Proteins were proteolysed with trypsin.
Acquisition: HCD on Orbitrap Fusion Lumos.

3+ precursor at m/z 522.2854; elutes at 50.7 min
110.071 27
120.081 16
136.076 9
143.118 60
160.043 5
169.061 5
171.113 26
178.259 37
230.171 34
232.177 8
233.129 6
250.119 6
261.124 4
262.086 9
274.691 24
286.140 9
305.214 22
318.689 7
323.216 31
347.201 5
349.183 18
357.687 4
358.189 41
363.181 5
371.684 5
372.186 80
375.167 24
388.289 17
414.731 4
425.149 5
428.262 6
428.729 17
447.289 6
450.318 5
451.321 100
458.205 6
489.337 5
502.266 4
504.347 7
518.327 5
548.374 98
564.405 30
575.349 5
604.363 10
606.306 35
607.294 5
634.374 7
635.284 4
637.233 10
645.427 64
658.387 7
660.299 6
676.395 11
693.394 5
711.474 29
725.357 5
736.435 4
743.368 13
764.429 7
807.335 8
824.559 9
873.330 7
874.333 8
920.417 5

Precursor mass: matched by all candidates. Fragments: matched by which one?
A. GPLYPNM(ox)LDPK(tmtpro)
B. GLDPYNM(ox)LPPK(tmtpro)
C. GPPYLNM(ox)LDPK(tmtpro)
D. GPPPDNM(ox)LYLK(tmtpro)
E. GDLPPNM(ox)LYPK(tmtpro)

Answer: B (GLDPYNM(ox)LPPK(tmtpro)). Matched b and y ions: 3 for A, 10 for B, 3 for C, 3 for D and 4 for E.

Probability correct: 95%
Peak assignments: y1+ (451.321), y2+ (548.374), y2++ (274.691), y3+ (645.427), y3++ (323.216), b2+ (171.113), b3+ (286.140), b6+ (660.299), b7+ (807.335), b8+ (920.417), a2+ (143.118), internal-PYN (375.167), internal-YNM(ox) (425.149), internal-PYNM(ox)L (635.284), Y immonium (136.076), cleaved tag (305.214)